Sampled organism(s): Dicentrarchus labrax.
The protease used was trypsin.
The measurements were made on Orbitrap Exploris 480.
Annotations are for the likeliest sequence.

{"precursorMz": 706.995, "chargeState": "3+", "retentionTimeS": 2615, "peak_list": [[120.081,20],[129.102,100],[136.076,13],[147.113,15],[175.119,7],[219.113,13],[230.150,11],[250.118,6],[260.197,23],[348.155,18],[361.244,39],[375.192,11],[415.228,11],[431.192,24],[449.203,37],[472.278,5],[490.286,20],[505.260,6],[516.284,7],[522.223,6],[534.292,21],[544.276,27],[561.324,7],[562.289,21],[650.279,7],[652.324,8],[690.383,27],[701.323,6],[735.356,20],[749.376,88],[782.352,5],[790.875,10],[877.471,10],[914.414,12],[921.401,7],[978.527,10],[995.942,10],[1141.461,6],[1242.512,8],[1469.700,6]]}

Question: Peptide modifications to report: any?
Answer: Yes. What should be reported: carbamidomethylation on C7 and carbamidomethylation on C15.

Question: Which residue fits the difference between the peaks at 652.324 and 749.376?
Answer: gap=97.052; residue=proline (P); residue mass=97.053

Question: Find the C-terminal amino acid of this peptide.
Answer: Arginine (R)

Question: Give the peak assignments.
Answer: 175.12 y1 +R; 505.26 y4 +VC[Carbamidomethyl]A; 652.32 y5 +F; 749.38 y6 +P; 375.19 y6^2; 877.47 y7 +K; 978.53 y8 +T; 1469.70 y12; 735.36 y12^2; 914.41 y15^2 +DDQ; 995.94 y16^2 +Y; 522.22 b4; 650.28 b5 +Q; 1141.46 b9; 1242.51 b10 +T; 790.88 y13-NH3^2; 701.32 precursor-NH3^3; 120.08 imm(F); 136.08 imm(Y)

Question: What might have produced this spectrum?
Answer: KYDDQPC[Carbamidomethyl]SFTKPFVC[Carbamidomethyl]AR
Chance of being right: 0.99
Other possibilities: -

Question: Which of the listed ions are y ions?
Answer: y1, y4, y5, y6, y7, y8, y12, y15 and y16.

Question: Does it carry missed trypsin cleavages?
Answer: Yes, 1; the enzyme did not cut after K1.

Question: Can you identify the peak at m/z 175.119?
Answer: What appears at m/z 175.119 is y1, namely the last residue (R), charge 1+.

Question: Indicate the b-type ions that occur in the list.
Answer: b4, b5, b9 and b10.